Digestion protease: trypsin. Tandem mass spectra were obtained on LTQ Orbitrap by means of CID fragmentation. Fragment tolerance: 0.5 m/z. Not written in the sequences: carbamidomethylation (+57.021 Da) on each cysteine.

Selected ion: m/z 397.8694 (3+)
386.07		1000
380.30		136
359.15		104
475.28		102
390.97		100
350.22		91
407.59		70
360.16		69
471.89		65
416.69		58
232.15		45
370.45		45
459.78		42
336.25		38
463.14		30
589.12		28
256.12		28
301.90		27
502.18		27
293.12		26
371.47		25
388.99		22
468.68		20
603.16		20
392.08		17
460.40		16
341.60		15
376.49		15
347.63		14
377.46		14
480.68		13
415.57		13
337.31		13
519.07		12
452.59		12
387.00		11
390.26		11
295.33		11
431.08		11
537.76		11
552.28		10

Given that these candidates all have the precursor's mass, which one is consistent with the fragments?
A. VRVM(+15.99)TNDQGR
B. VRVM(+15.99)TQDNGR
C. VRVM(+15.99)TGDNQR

Answer: A
b and y ions matched in the spectrum: 13 for A, 9 for B and 7 for C.

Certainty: 99%
What each peak is:
232.15	y2
475.28	y4
589.12	y5
256.12	b2
502.18	b4
359.15	b6^2
416.69	b7^2
350.22	b6-H2O^2